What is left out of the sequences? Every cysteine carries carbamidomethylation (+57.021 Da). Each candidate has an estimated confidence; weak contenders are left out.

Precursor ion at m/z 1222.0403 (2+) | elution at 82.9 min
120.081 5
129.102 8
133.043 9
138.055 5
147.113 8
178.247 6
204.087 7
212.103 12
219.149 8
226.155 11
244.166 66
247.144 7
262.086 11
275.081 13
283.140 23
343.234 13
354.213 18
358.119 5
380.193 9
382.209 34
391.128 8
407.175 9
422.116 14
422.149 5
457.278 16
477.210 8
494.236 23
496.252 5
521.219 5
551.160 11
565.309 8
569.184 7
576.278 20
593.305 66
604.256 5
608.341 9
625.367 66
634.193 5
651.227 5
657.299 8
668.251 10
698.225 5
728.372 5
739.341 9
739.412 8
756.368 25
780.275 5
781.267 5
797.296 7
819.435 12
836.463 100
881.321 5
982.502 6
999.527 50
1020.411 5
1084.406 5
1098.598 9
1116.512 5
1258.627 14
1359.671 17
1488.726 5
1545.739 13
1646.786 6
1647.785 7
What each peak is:
m/z 120.081: F immonium
m/z 129.102: y1-H2O
m/z 133.043: C(cam) immonium
m/z 147.113: y1
m/z 212.103: internal PN
m/z 219.149: a2
m/z 226.155: y2-H2O
m/z 244.166: y2
m/z 247.144: b2
m/z 262.086: internal NM(ox)
m/z 275.081: internal CN
m/z 283.140: internal NPA
m/z 343.234: y3
m/z 380.193: internal PNPA
m/z 382.209: internal PANV
m/z 391.128: internal NM(ox)E
m/z 407.175: b3
m/z 422.116: internal CNM(ox)
m/z 422.149: internal FCN
m/z 457.278: y4
m/z 494.236: internal PNPAN
m/z 521.219: b4
m/z 551.160: internal CNM(ox)E
m/z 569.184: internal FCNM(ox)
m/z 593.305: internal PNPANV
m/z 604.256: b5-CH4SO
m/z 608.341: y6-NH3
m/z 625.367: y6
m/z 651.227: b5-NH3
m/z 668.251: b5
m/z 739.412: y7
m/z 780.275: b6-NH3
m/z 797.296: b6
m/z 819.435: y8-NH3
m/z 836.463: y8
m/z 881.321: b7-NH3
m/z 982.502: y9-NH3
m/z 999.527: y9
m/z 1020.411: b9-CH4SO
m/z 1084.406: b9
m/z 1098.598: y10
m/z 1258.627: y11
m/z 1359.671: y12
m/z 1488.726: y13
m/z 1545.739: y14
m/z 1646.786: y15
m/z 1647.785: y15 M+1
Best candidate: VFCNM(ox)ETGETCVYPNPANVPK
Confidence: 99%
Modified residues: oxidation on M5
Elemental formula: C104H159N27O35S3
Calculated monoisotopic mass: 2442.0654 Da
Precursor error: +0.3 ppm
Share of listed intensity explained: 84%
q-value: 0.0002
Protein: Collagen alpha-1(II) chain (COL2A1, P02458)
Location: 1313-1333
Protein's organism: Homo sapiens

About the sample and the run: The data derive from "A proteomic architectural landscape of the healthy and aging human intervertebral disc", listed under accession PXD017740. The specimen is from Homo sapiens. Pulverised disc tissue extracted with 4M GuHCl, ethanol precipitated, reduced/alkylated, trypsin/LysC digested, high-pH reversed-phase fractionated into 4 fractions; nanoLC C18 50 cm, Orbitrap Fusion Lumos, positive DDA, HCD, label-free MaxQuant LFQ. Sample details: material: intervertebral disc; extract: 4M guanidine hydrochloride extract, tryptic peptides; fraction: high pH reversed-phase fraction 2. Proteins were subjected to digestion with trypsin. Note that the data were acquired on Orbitrap Fusion Lumos with HCD fragmentation.